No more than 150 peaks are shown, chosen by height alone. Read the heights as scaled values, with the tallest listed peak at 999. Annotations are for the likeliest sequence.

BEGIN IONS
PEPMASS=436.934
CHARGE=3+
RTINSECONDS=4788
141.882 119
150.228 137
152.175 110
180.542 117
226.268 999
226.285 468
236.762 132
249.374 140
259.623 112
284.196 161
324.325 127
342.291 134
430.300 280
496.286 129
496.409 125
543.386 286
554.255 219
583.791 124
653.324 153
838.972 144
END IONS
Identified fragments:
y4	430.30
y5	543.39
b5	554.26
b6	653.32
internal-LLG	284.20
Possible peptides:
- TVHTDVLLGLIK	strong
PTMs: none; Molecular formula: C60H105N15O17; Explained intensity: 26%; Cleavages seen: 4 of 11; Organism: Chlamydomonas reinhardtii; Precursor neutral mass: 1307.780 Da; Order taken from the database: T1-D5, G9-K12

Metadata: Species listed for the study: Synechocystis sp. PCC 6803 and Chlamydomonas reinhardtii. Protease for the digest: trypsin. Fragmentation was done with HCD.